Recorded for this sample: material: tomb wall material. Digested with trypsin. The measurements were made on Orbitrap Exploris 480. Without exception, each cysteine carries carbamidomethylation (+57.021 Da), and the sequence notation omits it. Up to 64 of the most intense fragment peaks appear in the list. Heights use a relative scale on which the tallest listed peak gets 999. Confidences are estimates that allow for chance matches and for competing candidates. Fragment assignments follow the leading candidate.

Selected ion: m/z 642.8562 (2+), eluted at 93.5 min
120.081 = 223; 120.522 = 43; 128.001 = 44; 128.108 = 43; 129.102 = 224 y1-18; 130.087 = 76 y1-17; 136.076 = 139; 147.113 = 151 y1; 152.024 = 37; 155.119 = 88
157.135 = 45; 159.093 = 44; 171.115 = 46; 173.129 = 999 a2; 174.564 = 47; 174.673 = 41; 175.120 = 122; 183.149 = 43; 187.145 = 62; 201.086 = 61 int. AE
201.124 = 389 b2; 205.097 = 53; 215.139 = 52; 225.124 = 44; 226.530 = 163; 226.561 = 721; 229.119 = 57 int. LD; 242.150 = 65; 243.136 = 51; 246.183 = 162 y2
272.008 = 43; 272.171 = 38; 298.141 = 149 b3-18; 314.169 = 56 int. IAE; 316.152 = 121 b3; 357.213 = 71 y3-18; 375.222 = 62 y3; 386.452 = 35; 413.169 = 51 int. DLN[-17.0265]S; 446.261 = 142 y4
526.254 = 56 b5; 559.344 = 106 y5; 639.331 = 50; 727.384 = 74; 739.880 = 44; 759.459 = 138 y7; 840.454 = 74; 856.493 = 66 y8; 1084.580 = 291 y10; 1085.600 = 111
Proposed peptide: SLDLN[-17.0265]SIIAEVK, fair, 75% or something unlisted, speculative, 25%